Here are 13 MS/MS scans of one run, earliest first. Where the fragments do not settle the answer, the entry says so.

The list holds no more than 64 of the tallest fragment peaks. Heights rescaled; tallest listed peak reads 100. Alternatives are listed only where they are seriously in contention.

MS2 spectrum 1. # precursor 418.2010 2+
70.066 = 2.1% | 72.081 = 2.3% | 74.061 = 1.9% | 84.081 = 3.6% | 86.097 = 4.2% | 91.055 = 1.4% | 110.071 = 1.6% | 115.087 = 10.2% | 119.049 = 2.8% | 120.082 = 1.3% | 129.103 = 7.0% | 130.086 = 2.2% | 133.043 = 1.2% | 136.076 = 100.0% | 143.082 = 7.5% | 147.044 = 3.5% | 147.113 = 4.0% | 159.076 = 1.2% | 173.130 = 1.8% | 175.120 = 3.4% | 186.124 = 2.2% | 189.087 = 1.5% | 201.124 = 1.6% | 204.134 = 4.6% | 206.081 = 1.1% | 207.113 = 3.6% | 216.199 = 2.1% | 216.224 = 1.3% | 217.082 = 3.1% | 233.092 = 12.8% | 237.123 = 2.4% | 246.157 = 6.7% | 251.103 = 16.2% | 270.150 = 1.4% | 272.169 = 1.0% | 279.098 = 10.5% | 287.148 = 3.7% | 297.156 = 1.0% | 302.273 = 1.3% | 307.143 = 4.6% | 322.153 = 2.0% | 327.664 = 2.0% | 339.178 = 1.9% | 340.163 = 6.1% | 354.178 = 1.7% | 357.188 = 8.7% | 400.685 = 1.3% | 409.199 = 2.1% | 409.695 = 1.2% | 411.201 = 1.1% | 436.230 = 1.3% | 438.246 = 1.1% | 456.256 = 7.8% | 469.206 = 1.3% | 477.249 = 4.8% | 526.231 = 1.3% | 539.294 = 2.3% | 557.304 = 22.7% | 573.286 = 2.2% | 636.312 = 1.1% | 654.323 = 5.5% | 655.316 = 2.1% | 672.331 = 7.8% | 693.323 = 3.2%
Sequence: YDTVH[Oxidation]GK
Confidence in the match: 0.90
PTMs: oxidation on H5
Error: +0.3 ppm
Organism: Ectocarpus siliculosus
Annotated peaks: 147.113 (y1) | 204.134 (y2) | 357.188 (y3) | 456.256 (y4) | 557.304 (y5) | 672.331 (y6) | 279.098 (b2) | 129.103 (y1-H2O) | 130.086 (y1-NH3) | 186.124 (y2-H2O) | 339.178 (y3-H2O) | 340.163 (y3-NH3) | 438.246 (y4-H2O) | 539.294 (y5-H2O) | 270.150 (y5-H2O 2+) | 654.323 (y6-H2O) | 327.664 (y6-H2O 2+) | 251.103 (a2) | 409.199 (parent-H2O 2+) | 173.130 (int TV-CO) | 189.087 (int DT-CO) | 201.124 (int TV) | 217.082 (int DT) | 354.178 (int TVH[Oxidation]) | 411.201 (int TVH[Oxidation]G) | 469.206 (int DTVH[Oxidation]) | 72.081 (immonium V) | 74.061 (immonium T) | 84.081 (immonium K-NH3) | 110.071 (immonium H) | 136.076 (immonium Y)

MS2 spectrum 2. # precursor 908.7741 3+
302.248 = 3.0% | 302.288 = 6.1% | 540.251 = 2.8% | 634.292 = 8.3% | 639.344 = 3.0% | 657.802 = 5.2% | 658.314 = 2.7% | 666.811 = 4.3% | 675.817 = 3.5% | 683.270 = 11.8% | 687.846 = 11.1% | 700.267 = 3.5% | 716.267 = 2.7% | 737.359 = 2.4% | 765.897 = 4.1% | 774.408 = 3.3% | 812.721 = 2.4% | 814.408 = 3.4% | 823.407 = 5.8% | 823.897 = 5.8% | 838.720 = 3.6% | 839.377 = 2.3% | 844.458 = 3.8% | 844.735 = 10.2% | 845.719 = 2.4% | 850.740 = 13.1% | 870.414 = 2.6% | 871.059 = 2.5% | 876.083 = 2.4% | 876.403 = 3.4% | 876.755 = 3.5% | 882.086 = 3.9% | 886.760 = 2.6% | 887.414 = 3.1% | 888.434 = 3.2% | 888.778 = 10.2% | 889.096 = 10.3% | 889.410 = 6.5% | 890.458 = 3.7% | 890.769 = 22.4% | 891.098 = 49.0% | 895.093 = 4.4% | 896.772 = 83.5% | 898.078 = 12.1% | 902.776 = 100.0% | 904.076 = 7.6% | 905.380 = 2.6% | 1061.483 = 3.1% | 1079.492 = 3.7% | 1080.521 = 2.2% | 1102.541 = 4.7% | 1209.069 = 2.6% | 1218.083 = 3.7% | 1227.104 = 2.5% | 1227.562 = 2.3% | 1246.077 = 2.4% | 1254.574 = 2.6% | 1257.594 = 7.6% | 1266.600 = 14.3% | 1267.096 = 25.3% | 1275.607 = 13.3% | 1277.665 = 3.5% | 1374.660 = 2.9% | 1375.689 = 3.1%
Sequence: SASRPARPGPAPGGDRDGGR[Methyl]GGYGGGGDR
Confidence in the match: 0.25
Lower-ranked matches: SASRPARPGPAPGGDRDGGRGGYGGGGD[Methyl]R [0.10]
Annotated peaks (first sequence): 1079.492 (y12) | 540.251 (y12 2+) | 675.817 (y14 2+) | 687.846 (b15 2+) | 765.897 (b16 2+) | 823.407 (b17 2+) | 1218.083 (b27 2+) | 1275.607 (b28 2+) | 1061.483 (y12-H2O) | 666.811 (y14-H2O 2+) | 814.408 (b17-H2O 2+) | 1209.069 (b27-H2O 2+) | 1266.600 (b28-H2O 2+) | 1267.096 (b28-NH3 2+) | 902.776 (parent-H2O 3+)

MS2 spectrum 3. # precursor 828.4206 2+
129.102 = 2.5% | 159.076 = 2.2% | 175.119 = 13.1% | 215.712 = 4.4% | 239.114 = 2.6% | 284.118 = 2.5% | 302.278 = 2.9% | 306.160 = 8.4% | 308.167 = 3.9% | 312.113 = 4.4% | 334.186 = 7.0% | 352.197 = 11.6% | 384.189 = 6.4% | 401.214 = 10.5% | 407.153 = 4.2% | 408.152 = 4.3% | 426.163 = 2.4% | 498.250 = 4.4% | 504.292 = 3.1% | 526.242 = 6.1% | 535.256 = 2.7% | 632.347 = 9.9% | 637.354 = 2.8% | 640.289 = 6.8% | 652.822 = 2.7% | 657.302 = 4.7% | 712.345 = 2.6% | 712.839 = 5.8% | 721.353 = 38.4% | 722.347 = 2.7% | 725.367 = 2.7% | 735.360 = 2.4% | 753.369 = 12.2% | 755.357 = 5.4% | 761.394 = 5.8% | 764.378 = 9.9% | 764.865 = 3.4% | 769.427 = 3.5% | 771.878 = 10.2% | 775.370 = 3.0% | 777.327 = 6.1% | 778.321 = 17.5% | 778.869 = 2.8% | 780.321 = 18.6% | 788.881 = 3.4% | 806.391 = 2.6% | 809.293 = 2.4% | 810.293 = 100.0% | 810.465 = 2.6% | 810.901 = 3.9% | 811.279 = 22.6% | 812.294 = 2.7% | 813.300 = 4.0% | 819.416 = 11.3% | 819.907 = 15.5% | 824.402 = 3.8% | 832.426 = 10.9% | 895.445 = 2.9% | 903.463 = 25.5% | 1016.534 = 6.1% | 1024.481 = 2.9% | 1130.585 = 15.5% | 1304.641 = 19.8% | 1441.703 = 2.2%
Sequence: LTHC[Propionamide]NIAAEGASNRK
Confidence in the match: 0.90
PTMs: propionamide on C4
Error: +3.4 ppm
Organism: Ectocarpus siliculosus
Annotated peaks: 504.292 (y4) | 632.347 (y6) | 761.394 (y7) | 832.426 (y8) | 903.463 (y9) | 1016.534 (y10) | 1130.585 (y11) | 1304.641 (y12) | 652.822 (y12 2+) | 1441.703 (y13) | 721.353 (y13 2+) | 771.878 (y14 2+) | 352.197 (b3) | 526.242 (b4) | 640.289 (b5) | 753.369 (b6) | 824.402 (b7) | 895.445 (b8) | 1024.481 (b9) | 755.357 (b14 2+) | 129.102 (y1-H2O) | 712.345 (y13-H2O 2+) | 712.839 (y13-NH3 2+) | 334.186 (b3-H2O) | 735.360 (b6-H2O) | 806.391 (b7-H2O) | 498.250 (a4) | 819.416 (parent-H2O 2+) | 819.907 (parent-NH3 2+) | 159.076 (int AS) | 239.114 (int TH) | 284.118 (int HC[Propionamide]-CO) | 312.113 (int HC[Propionamide])

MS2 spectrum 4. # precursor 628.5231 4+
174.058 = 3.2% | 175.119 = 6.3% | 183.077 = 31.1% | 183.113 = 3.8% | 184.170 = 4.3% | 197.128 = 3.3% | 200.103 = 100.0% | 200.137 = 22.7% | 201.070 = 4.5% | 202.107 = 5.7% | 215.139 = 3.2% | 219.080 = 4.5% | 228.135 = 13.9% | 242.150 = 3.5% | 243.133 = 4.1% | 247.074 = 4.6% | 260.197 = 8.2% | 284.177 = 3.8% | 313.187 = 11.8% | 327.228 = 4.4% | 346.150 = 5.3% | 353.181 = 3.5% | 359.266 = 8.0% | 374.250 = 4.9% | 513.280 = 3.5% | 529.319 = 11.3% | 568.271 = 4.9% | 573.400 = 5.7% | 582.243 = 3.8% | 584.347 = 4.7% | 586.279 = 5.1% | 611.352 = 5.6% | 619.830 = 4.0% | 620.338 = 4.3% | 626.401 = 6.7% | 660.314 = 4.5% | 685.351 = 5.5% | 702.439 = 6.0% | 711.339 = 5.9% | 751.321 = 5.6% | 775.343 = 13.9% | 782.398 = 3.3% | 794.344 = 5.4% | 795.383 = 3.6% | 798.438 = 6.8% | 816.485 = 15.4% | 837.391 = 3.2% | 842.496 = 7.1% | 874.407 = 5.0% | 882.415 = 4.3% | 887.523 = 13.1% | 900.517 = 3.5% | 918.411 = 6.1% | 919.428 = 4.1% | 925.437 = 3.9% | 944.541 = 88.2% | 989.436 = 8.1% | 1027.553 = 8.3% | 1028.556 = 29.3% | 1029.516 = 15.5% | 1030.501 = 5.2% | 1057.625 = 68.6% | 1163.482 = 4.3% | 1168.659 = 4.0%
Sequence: MDDSDLKTELEAC[Propionamide]DVDM[Oxidation]TQHK
Confidence in the match: 0.30
Annotated peaks: 284.177 (y2) | 513.280 (y4) | 660.314 (y5) | 775.343 (y6) | 874.407 (y7) | 989.436 (y8) | 1163.482 (y9) | 582.243 (y9 2+) | 247.074 (b2) | 711.339 (y6-CH4SO) | 925.437 (y8-CH4SO) | 794.344 (y13-H2O 2+) | 219.080 (a2)

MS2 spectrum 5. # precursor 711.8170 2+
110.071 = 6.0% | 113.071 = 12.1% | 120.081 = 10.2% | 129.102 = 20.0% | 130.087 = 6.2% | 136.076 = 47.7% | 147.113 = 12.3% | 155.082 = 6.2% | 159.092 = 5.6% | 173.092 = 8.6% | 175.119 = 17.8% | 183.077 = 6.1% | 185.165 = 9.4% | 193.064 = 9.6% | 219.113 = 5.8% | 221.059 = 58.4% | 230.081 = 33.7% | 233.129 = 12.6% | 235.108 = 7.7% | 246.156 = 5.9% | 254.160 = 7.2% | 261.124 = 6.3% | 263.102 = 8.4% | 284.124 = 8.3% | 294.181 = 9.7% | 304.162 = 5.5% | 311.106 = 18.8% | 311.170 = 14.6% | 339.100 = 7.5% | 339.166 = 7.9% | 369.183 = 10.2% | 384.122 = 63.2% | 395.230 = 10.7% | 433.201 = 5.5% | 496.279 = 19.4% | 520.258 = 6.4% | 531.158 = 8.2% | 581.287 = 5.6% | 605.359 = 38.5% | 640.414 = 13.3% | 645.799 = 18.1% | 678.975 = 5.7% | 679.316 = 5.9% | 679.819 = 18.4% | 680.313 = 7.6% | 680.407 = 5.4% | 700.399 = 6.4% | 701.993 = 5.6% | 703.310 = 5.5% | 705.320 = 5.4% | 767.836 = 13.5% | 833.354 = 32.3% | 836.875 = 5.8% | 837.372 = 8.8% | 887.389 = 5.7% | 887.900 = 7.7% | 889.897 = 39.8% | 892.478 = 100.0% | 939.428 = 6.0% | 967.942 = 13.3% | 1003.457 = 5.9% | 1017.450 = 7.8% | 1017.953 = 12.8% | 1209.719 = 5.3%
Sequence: GM[Dioxidation]YM[Oxidation]PDAITTFK
Confidence in the match: 0.85
PTMs: dioxidation on M2 and oxidation on M4
Error: -0.9 ppm
Organism: Ectocarpus siliculosus
Annotated peaks: 147.113 (y1) | 294.181 (y2) | 395.230 (y3) | 496.279 (y4) | 892.478 (y8) | 520.258 (y9 2+) | 221.059 (b2) | 384.122 (b3) | 531.158 (b4) | 129.102 (y1-H2O) | 130.087 (y1-NH3) | 193.064 (a2) | 679.819 (parent-CH4SO 2+) | 703.310 (parent-NH3 2+) | 284.124 (int PDA) | 311.106 (int YM[Oxidation]) | 120.081 (immonium F) | 136.076 (immonium Y)

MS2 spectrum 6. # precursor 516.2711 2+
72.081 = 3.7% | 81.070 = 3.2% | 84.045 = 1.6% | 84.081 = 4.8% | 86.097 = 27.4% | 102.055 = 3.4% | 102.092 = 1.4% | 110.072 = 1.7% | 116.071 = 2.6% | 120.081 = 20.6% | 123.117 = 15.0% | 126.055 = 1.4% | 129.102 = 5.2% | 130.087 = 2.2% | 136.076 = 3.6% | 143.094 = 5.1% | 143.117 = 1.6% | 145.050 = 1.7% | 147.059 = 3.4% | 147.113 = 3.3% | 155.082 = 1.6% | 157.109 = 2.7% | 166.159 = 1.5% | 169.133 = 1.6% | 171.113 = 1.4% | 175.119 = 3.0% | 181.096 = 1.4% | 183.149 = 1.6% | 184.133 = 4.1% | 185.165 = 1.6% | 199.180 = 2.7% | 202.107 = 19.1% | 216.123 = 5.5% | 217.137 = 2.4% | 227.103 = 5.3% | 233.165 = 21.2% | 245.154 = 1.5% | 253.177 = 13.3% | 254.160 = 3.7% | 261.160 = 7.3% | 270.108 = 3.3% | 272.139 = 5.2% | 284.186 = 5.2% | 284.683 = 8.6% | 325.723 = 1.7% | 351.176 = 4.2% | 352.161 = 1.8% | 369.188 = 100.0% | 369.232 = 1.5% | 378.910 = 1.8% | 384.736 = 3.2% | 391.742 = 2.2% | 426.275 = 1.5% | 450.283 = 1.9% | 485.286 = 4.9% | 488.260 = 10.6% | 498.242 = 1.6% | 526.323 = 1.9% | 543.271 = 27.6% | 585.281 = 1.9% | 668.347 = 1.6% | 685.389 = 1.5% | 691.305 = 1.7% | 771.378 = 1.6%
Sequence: not identified

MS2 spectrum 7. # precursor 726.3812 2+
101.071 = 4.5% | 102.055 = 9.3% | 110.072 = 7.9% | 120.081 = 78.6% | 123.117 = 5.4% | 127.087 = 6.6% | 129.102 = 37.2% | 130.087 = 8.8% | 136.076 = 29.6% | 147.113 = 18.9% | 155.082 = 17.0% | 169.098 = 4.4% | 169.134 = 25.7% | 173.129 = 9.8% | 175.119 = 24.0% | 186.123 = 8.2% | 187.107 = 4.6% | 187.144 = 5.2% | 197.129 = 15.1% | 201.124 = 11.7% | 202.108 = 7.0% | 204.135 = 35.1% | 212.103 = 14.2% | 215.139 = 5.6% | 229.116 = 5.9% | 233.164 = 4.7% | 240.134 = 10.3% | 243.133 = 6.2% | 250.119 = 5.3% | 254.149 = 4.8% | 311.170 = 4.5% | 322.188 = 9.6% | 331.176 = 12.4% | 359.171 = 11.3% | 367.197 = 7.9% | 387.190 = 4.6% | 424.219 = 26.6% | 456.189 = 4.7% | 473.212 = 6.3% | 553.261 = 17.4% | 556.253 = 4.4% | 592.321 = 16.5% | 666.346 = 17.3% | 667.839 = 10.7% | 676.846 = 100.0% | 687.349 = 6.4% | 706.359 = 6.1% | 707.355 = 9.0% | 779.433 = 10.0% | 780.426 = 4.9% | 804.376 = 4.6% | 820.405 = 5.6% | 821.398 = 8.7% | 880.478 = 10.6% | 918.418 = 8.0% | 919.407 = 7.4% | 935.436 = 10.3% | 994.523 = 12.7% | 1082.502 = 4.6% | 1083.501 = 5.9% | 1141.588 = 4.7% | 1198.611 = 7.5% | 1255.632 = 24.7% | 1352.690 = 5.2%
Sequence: VPGGFNTLLEGYGK
Confidence in the match: 0.99
PTMs: none
Error: +1.5 ppm
Organism: Ectocarpus siliculosus
Cleavage: one end was not made by the enzyme
Annotated peaks: 147.113 (y1) | 204.135 (y2) | 367.197 (y3) | 424.219 (y4) | 553.261 (y5) | 666.346 (y6) | 779.433 (y7) | 880.478 (y8) | 994.523 (y9) | 1141.588 (y10) | 1198.611 (y11) | 1255.632 (y12) | 1352.690 (y13) | 676.846 (y13 2+) | 197.129 (b2) | 254.149 (b3) | 311.170 (b4) | 129.102 (y1-H2O) | 130.087 (y1-NH3) | 186.123 (y2-H2O) | 187.107 (y2-NH3) | 667.839 (y13-H2O 2+) | 169.134 (a2) | 127.087 (int PG-CO) | 155.082 (int PG) | 187.144 (int TL-CO) | 212.103 (int PGG) | 215.139 (int TL) | 243.133 (int LE) | 359.171 (int PGGF) | 473.212 (int PGGFN) | 102.055 (immonium E) | 120.081 (immonium F) | 136.076 (immonium Y)

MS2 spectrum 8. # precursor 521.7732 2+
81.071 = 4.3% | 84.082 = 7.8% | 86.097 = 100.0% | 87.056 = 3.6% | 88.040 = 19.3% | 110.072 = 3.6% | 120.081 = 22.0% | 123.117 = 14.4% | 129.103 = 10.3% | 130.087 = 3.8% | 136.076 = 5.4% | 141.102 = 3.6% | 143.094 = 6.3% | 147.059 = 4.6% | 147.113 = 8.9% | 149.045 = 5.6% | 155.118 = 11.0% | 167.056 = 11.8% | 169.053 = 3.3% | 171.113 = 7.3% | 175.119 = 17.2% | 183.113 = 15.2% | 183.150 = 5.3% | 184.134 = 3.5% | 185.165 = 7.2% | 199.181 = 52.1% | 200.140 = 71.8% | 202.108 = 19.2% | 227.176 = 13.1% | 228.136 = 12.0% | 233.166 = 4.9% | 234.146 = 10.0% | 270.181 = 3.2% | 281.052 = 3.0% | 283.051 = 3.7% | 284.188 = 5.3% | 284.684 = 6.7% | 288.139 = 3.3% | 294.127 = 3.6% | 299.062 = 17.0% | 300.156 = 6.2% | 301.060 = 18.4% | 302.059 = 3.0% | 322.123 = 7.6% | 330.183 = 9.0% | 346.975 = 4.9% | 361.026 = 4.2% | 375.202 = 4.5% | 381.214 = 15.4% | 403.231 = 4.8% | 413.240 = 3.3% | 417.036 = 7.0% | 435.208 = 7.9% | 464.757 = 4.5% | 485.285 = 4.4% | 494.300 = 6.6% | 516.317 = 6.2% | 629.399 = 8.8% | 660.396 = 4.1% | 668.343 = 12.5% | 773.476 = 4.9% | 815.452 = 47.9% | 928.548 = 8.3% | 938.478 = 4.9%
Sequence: NLFC[Propionamide]IFSK
Confidence in the match: 0.75
Annotated peaks: 147.113 (y1) | 234.146 (y2) | 381.214 (y3) | 494.300 (y4) | 668.343 (y5) | 464.757 (y7 2+) | 228.136 (b2) | 375.202 (b3) | 129.103 (y1-H2O) | 130.087 (y1-NH3) | 87.056 (a1) | 200.140 (a2) | 435.208 (int LFC[Propionamide]) | 84.082 (immonium K-NH3) | 86.097 (immonium L/I) | 120.081 (immonium F)

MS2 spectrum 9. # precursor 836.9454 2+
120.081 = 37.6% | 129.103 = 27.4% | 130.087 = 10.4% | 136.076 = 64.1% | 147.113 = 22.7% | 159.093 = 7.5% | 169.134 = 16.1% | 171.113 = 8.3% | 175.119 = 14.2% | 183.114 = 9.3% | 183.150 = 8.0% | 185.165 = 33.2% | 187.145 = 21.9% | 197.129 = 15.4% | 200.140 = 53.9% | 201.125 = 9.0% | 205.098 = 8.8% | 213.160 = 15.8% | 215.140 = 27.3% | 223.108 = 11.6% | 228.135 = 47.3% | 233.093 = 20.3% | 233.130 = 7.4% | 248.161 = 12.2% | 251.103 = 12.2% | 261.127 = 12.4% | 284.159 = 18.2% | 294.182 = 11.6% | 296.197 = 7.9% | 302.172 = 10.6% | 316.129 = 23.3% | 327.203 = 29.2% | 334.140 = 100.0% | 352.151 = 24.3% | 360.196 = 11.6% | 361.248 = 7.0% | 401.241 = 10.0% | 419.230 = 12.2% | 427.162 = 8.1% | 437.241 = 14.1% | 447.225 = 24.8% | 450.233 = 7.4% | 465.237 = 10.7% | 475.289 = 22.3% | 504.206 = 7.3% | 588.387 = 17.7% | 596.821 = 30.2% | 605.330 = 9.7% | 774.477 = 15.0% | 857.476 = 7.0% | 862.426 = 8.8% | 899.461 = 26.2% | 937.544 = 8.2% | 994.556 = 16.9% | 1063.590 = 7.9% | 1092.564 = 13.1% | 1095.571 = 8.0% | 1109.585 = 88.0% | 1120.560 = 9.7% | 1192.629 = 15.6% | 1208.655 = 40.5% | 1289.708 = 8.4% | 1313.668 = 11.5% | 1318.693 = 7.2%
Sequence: YSTLVN[Deamidated]GYSVLNLTK
Confidence in the match: 0.99
PTMs: deamidation on N6
Error: +2.6 ppm
Organism: Ectocarpus siliculosus
Annotated peaks: 147.113 (y1) | 248.161 (y2) | 361.248 (y3) | 475.289 (y4) | 774.477 (y7) | 937.544 (y8) | 994.556 (y9) | 1109.585 (y10) | 1208.655 (y11) | 251.103 (b2) | 352.151 (b3) | 465.237 (b4) | 129.103 (y1-H2O) | 130.087 (y1-NH3) | 1092.564 (y10-NH3) | 233.093 (b2-H2O) | 334.140 (b3-H2O) | 447.225 (b4-H2O) | 223.108 (a2) | 437.241 (a4) | 185.165 (int LV-CO) | 187.145 (int TL-CO) | 197.129 (int TL-H2O) | 200.140 (int LN-CO) | 213.160 (int LV) | 215.140 (int TL) | 228.135 (int LN) | 284.159 (int STL-H2O) | 302.172 (int STL) | 327.203 (int VLN) | 401.241 (int STLV) | 136.076 (immonium Y)

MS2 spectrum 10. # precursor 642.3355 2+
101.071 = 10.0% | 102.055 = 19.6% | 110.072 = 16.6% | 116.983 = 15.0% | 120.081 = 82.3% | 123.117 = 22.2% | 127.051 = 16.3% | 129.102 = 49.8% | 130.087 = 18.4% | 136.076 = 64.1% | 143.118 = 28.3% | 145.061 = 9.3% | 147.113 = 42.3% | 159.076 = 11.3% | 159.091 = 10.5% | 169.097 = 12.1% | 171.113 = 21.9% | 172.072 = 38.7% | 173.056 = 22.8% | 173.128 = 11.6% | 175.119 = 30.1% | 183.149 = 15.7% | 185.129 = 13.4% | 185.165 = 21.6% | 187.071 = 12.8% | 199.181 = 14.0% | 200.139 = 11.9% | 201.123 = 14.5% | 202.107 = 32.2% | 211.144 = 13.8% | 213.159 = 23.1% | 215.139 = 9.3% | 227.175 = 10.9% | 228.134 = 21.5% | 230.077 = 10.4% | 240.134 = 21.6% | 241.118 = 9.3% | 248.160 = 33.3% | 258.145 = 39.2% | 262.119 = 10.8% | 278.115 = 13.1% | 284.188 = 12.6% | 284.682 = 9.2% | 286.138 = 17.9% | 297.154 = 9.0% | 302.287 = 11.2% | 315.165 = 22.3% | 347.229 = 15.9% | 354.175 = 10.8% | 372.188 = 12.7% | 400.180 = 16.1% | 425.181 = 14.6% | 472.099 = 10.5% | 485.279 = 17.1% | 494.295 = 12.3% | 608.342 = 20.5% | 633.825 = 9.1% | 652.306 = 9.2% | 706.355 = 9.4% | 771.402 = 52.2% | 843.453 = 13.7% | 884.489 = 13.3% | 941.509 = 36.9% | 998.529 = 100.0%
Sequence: N[Deamidated]GIGGIYNFVTK
Confidence in the match: 0.95
PTMs: deamidation on N1
Error: +0.5 ppm
Organism: Ectocarpus siliculosus
Annotated peaks: 147.113 (y1) | 248.160 (y2) | 347.229 (y3) | 494.295 (y4) | 608.342 (y5) | 771.402 (y6) | 884.489 (y7) | 941.509 (y8) | 998.529 (y9) | 173.056 (b2) | 286.138 (b3) | 400.180 (b5) | 129.102 (y1-H2O) | 130.087 (y1-NH3) | 145.061 (a2) | 258.145 (a3) | 372.188 (a5) | 633.825 (parent-NH3 2+) | 143.118 (int GI-CO) | 171.113 (int GI) | 173.128 (int VT-CO) | 201.123 (int VT) | 228.134 (int GIG) | 262.119 (int NF) | 278.115 (int YN) | 425.181 (int YNF) | 120.081 (immonium F) | 136.076 (immonium Y)

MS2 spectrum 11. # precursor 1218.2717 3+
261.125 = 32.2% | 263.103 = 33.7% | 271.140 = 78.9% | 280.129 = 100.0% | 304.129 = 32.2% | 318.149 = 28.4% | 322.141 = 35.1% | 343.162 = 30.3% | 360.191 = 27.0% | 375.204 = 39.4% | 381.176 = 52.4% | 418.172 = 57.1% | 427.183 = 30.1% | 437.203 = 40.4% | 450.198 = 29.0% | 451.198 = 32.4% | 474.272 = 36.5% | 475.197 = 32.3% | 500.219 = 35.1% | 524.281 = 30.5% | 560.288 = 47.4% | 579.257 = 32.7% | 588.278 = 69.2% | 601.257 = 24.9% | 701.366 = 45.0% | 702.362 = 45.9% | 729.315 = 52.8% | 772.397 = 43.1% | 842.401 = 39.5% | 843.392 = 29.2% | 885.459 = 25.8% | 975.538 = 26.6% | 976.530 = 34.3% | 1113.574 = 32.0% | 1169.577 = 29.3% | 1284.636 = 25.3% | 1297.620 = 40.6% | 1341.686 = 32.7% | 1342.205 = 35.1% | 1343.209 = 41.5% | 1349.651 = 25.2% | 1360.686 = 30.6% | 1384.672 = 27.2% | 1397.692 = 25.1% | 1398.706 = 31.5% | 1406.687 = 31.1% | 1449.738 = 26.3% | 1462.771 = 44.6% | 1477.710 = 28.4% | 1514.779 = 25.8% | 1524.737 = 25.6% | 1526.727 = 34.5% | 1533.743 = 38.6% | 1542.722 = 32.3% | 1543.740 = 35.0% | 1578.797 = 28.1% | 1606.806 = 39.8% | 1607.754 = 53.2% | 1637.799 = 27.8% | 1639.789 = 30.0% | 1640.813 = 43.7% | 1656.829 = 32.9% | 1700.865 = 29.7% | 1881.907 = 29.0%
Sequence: no reliable match

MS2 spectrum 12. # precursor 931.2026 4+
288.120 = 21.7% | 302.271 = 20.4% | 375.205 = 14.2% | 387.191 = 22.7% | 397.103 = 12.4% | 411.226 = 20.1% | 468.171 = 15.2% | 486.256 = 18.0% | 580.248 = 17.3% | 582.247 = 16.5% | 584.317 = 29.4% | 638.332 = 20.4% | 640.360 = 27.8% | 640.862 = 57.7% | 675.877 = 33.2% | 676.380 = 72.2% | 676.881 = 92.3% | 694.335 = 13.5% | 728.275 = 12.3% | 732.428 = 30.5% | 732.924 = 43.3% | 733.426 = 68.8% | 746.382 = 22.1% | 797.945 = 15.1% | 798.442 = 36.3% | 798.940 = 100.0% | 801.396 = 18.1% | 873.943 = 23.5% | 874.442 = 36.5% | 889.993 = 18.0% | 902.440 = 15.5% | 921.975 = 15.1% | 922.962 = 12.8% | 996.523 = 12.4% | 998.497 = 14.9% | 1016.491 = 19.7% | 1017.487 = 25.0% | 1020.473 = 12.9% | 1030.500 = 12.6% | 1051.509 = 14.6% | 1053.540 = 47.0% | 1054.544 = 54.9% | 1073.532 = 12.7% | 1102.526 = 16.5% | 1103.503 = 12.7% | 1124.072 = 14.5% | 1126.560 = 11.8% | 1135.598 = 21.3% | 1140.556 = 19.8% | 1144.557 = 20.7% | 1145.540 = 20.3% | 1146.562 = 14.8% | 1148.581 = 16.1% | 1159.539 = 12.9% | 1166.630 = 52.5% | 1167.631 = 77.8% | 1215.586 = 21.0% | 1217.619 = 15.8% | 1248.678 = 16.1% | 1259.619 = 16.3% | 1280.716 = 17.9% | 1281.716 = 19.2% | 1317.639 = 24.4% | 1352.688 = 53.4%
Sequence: VDATHISSYSLLDNLNRSDNDNADKGAGAAVGSSER selected as M+2
Confidence in the match: 0.45
Lower-ranked matches: AVIHDSAPVPPSVDMIRSTYHTTRDNPESDFHK selected as M+2 [0.05]
Annotated peaks (first sequence): 1102.526 (y22 2+) | 1159.539 (y23 2+) | 1145.540 (y33 3+) | 387.191 (b4) | 1051.509 (b19 2+)

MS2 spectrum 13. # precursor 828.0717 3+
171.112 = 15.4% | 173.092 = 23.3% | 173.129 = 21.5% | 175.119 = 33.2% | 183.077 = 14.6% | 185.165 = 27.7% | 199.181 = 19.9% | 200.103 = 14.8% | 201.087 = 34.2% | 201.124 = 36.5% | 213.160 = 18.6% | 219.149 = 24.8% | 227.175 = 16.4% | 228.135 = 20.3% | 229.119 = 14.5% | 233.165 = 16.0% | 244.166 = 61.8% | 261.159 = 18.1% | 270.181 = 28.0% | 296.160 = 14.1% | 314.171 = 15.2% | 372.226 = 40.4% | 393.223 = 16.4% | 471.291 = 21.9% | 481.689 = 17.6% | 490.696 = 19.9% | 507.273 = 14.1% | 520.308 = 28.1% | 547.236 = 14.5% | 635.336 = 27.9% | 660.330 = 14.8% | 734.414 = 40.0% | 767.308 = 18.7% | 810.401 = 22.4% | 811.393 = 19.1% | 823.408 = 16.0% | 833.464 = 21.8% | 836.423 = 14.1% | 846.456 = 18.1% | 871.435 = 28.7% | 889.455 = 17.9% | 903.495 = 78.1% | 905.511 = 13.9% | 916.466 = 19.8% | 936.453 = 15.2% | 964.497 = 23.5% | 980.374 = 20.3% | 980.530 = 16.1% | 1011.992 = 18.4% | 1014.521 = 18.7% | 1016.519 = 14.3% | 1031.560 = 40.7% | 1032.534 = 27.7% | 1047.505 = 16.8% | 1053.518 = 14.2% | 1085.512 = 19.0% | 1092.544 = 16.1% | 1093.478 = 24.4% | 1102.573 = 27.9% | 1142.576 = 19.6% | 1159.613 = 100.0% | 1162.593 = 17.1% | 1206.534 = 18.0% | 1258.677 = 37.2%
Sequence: EALMTTVHAMTATQM[Dioxidation]VVDGTSKK
Confidence in the match: 0.20
Lower-ranked matches: EALMTTVHAM[Dioxidation]TATQMVVDGTSKK [0.10]
Annotated peaks (first sequence): 520.308 (y5) | 635.336 (y6) | 201.087 (b2) | 314.171 (b3) | 1085.512 (b10) | 183.077 (b2-H2O) | 296.160 (b3-H2O) | 936.453 (b9-H2O) | 173.092 (a2)

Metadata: The analysed material came from Ectocarpus siliculosus. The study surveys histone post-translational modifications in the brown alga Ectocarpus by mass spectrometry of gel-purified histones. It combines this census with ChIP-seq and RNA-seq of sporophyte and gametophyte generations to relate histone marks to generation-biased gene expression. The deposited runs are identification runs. Histones acid-extracted from isolated nuclei, TCA-precipitated, separated on 14% SDS-PAGE; bands excised and digested with trypsin/LysC (or chymotrypsin, ArgC, elastase); nanoLC-MS/MS on Q Exactive HF-X or TripleTOF 6600, Mascot search. Sample details: strain: Ec32; material: histones from isolated nuclei; extract: acid-extracted histones, SDS-PAGE gel band, protease digest. Protein digestion was performed with trypsin. How were the spectra acquired? On Q Exactive HF-X, using HCD.